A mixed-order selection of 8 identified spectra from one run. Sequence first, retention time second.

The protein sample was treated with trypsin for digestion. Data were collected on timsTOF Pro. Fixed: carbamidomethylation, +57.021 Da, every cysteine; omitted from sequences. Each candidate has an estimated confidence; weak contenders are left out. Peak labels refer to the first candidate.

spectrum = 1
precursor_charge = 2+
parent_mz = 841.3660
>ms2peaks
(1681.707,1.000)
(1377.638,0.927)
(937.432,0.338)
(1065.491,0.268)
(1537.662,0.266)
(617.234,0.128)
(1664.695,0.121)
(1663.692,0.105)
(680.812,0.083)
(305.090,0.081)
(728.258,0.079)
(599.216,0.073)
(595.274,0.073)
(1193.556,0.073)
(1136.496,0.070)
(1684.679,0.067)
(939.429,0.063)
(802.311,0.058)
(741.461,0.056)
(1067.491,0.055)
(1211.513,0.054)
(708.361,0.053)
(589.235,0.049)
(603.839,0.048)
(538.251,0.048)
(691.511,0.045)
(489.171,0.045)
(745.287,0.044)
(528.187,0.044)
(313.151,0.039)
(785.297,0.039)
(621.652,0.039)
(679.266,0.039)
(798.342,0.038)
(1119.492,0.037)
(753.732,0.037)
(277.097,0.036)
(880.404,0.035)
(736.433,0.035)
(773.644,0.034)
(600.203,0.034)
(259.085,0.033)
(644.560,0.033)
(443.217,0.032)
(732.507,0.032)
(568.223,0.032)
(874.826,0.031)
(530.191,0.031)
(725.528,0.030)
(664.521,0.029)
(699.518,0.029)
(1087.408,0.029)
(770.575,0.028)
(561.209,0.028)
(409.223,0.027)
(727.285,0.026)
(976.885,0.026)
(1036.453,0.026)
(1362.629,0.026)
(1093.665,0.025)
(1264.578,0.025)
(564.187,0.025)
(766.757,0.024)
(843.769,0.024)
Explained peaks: 409.223 [y3+], 538.251 [y4+], 595.274 [y5+], 708.361 [y6+], 880.404 [y8+], 937.432 [y9+], 1065.491 [y10+], 1193.556 [y12+], 1377.638 [y14+], 1537.662 [y15+], 305.090 [b3+], 489.171 [b5+], 617.234 [b7+], 745.287 [b8+], 802.311 [b9+], 1119.492 [y11-NH3+], 680.812 [y14-NH3++], 528.187 [b6-H2O+], 599.216 [b7-H2O+], 727.285 [b8-H2O+], 728.258 [b8-NH3+], 785.297 [b9-NH3+], 277.097 [a3+], 589.235 [a7+], 1681.707 [precursor+], 313.151 [internal-PSGA]
Interpretation: SGCPSGAQGGDLGEFSR
How sure: 99%
Retention time: 34.5 min

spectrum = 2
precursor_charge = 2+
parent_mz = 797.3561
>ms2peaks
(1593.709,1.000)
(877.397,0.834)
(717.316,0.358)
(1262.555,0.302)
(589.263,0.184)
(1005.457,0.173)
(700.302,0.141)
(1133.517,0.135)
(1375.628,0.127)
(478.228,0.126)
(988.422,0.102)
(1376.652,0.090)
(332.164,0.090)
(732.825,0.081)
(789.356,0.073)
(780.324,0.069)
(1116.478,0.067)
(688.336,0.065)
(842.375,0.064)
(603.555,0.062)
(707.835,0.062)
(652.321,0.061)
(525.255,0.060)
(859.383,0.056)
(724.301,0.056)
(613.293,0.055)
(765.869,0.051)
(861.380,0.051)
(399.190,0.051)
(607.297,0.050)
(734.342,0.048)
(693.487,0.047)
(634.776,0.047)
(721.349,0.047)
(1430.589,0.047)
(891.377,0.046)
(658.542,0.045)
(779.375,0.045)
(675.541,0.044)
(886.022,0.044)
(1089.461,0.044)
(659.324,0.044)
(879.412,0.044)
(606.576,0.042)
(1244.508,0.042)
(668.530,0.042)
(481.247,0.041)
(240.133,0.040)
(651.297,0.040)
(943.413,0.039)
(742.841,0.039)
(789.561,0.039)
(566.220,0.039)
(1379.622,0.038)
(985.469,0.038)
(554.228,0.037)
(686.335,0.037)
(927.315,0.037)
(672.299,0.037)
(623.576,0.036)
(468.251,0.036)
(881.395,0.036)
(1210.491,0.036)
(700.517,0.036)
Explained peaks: 651.297 [y5+], 877.397 [y7+], 1005.457 [y8+], 1133.517 [y9+], 1262.555 [y10+], 1375.628 [y11+], 688.336 [y11++], 332.164 [b3+], 589.263 [b5+], 717.316 [b6+], 943.413 [b8+], 859.383 [y7-H2O+], 988.422 [y8-NH3+], 1116.478 [y9-NH3+], 700.302 [b6-NH3+], 879.412 [b8-CH4SO+], 1430.589 [b12-NH3+], 1593.709 [precursor+]
Interpretation: M[Oxidation]ALEQQPENENFK
How sure: 99%
Retention time: 27.9 min

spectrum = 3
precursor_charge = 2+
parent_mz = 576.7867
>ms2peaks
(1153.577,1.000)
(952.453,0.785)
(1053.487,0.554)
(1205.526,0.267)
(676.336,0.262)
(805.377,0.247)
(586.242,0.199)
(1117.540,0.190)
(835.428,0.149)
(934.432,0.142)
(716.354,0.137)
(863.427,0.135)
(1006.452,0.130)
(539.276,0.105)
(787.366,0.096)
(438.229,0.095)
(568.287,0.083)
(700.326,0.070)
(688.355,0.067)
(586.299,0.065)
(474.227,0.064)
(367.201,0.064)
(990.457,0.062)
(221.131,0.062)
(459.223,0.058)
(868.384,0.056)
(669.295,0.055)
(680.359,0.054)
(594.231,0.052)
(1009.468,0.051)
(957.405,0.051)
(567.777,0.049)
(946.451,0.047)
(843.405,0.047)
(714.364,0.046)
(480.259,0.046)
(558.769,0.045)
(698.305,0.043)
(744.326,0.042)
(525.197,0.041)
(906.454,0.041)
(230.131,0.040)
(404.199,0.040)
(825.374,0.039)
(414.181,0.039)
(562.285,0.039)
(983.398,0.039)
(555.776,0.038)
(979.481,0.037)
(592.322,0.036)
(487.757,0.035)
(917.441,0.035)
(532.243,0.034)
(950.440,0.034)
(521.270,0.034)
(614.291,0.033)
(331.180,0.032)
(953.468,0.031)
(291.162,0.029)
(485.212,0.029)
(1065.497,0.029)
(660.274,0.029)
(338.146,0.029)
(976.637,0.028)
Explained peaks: 367.201 [y3+], 539.276 [y5+], 676.336 [y6+], 805.377 [y7+], 952.453 [y8+], 1053.487 [y9+], 614.291 [b5+], 843.405 [b8+], 1006.452 [b9+], 521.270 [y5-H2O+], 787.366 [y7-H2O+], 934.432 [y8-H2O+], 459.223 [b4-H2O+], 825.374 [b8-H2O+], 567.777 [precursor-H2O++], 338.146 [internal-EHA], 485.212 [internal-FEHA]
Interpretation: VTFEHATGYK
How sure: 99%
Retention time: 18.1 min

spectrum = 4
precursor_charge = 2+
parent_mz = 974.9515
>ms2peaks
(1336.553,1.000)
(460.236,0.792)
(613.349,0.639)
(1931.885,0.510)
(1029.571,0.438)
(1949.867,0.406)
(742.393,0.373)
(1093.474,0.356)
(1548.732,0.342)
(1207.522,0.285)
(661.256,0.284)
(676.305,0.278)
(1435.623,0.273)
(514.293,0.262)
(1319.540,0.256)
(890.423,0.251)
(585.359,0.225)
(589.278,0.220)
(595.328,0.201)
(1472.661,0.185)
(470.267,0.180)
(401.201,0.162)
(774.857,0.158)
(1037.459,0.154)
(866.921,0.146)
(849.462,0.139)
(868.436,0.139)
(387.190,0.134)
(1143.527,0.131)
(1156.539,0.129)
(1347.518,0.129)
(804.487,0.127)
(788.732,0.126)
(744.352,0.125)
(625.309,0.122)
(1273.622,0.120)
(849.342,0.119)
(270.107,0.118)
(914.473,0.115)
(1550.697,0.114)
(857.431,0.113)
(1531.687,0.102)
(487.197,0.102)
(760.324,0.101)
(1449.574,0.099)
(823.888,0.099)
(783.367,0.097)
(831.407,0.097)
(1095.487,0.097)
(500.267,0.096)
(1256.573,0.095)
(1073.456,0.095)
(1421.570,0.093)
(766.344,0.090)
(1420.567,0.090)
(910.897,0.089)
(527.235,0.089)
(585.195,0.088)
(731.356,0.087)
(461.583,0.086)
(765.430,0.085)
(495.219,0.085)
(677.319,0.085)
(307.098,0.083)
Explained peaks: 460.236 [y4+], 589.278 [y5+], 676.305 [y6+], 1093.474 [y10+], 1207.522 [y11+], 1336.553 [y12+], 1435.623 [y13+], 1548.732 [y14+], 774.857 [y14++], 831.407 [y15++], 866.921 [y16++], 401.201 [b4+], 514.293 [b5+], 613.349 [b6+], 742.393 [b7+], 1273.622 [b12+], 1319.540 [y12-NH3+], 1531.687 [y14-NH3+], 766.344 [y14-NH3++], 270.107 [b3-H2O+], 1156.539 [b11-H2O+], 1256.573 [b12-NH3+], 1472.661 [b14-NH3+], 585.359 [a6+]
Interpretation: DTALLVENGM[Oxidation]NVSEPSEK
How sure: 99%
Retention time: 46.5 min

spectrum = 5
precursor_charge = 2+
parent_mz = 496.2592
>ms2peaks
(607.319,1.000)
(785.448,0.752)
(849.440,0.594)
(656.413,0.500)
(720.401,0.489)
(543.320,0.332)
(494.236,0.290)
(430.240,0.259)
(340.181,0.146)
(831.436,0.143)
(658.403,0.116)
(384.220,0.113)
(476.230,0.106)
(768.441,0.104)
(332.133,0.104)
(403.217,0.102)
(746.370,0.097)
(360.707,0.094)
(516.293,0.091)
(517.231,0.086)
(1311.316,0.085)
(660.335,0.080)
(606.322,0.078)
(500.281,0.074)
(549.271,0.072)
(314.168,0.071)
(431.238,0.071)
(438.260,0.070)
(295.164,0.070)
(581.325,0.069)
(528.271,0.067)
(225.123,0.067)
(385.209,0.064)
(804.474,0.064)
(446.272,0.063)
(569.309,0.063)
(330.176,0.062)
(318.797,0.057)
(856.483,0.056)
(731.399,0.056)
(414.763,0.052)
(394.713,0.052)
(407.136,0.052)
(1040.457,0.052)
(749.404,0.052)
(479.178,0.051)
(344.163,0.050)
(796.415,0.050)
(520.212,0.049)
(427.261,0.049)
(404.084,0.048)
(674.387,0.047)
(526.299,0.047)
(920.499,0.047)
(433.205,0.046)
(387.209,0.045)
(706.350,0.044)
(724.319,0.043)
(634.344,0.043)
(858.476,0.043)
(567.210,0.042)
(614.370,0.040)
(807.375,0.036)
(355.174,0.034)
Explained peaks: 494.236 [y4+], 607.319 [y5+], 720.401 [y6+], 360.707 [y6++], 849.440 [y7+], 920.499 [y8+], 385.209 [b4+], 746.370 [b7+], 330.176 [y3-NH3+], 430.240 [y4-CH4SO+], 476.230 [y4-H2O+], 543.320 [y5-CH4SO+], 295.164 [y5-H2O++], 785.448 [y7-CH4SO+], 831.436 [y7-H2O+], 856.483 [y8-CH4SO+], 581.325 [b6-CH4SO+], 314.168 [internal-AEI]
Interpretation: AAEIIM[Oxidation]TAR
How sure: 99%
Retention time: 20.5 min

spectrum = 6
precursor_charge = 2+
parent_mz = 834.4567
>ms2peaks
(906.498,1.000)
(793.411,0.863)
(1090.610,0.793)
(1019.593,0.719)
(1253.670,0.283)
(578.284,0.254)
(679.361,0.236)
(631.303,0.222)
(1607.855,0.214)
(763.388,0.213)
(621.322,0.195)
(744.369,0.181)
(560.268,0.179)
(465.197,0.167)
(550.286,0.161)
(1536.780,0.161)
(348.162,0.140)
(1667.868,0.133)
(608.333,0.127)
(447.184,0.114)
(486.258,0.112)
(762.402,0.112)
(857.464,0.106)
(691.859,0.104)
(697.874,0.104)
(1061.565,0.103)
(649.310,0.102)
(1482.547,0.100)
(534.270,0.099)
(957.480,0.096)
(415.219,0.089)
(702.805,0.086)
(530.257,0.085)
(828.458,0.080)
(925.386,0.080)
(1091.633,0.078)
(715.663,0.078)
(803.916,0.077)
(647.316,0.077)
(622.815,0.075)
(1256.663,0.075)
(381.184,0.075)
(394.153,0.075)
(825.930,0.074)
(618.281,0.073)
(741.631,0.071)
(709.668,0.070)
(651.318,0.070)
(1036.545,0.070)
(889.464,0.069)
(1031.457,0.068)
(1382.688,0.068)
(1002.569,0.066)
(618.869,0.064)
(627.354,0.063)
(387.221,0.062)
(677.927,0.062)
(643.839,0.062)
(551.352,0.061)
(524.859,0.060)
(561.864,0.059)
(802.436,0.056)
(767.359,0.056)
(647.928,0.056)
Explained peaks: 608.333 [y5+], 679.361 [y6+], 793.411 [y7+], 906.498 [y8+], 1019.593 [y9+], 1090.610 [y10+], 1253.670 [y11+], 627.354 [y11++], 691.859 [y12++], 415.219 [b4+], 578.284 [b5+], 649.310 [b6+], 762.402 [b7+], 889.464 [y8-NH3+], 1002.569 [y9-NH3+], 1536.780 [y14-H2O+], 560.268 [b5-H2O+], 631.303 [b6-H2O+], 857.464 [b8-H2O+], 387.221 [a4+], 550.286 [a5+], 621.322 [a6+], 825.930 [precursor-NH3++], 465.197 [internal-ATEY]
Interpretation: LATEYAILNANYLAK
How sure: 99%
Retention time: 71.5 min

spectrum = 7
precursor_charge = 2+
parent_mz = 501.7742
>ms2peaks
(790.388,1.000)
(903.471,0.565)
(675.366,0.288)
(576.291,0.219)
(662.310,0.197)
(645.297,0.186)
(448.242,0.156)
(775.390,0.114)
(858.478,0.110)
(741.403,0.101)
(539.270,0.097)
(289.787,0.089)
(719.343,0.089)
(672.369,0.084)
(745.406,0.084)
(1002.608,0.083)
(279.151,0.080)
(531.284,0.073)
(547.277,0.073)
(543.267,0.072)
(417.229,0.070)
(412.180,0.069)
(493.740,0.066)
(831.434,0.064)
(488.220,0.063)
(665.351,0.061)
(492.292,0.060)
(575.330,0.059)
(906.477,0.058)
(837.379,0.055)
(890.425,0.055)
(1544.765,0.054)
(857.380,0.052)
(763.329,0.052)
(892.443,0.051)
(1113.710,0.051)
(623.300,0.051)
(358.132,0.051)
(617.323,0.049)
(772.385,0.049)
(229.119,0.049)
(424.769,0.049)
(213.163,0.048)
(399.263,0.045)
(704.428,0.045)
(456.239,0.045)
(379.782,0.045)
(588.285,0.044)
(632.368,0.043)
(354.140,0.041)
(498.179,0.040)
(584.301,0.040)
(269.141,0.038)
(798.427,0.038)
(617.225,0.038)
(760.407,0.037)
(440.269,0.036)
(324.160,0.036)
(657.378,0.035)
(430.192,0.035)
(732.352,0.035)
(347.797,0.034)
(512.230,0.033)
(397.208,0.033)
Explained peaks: 448.242 [y4+], 576.291 [y5+], 675.366 [y6+], 790.388 [y7+], 903.471 [y8+], 213.163 [b2+], 741.403 [b7+], 772.385 [y7-H2O+], 430.192 [internal-DVQS], 456.239 [internal-LDVQ]
Interpretation: VLDVQSVDK
How sure: 99%
Retention time: 28.4 min

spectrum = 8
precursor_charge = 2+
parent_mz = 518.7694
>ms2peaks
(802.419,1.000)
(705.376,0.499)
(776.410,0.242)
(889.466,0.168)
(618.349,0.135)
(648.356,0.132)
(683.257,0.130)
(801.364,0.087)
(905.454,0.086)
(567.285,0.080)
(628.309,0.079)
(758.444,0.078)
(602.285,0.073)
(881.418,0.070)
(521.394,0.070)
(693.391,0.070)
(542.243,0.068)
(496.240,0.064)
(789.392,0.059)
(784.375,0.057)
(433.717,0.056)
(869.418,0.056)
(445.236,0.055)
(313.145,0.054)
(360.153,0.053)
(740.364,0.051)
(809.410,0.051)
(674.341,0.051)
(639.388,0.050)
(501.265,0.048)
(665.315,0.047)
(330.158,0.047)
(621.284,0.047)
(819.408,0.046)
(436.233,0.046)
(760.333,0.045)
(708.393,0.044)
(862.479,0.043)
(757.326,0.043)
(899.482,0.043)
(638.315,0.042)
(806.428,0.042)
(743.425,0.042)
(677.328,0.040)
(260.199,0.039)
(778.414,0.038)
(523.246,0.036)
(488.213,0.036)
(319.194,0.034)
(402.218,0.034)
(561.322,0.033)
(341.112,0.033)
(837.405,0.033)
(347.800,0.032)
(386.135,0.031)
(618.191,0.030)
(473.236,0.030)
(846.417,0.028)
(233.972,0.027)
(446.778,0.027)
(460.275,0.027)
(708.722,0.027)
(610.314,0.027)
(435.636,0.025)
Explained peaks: 260.199 [y2+], 460.275 [y4+], 561.322 [y5+], 618.349 [y6+], 705.376 [y7+], 802.419 [y8+], 889.466 [y9+], 445.236 [y9++], 436.233 [y9-H2O++]
Interpretation: FSPSGTEALK
How sure: 99%
Retention time: 26.3 min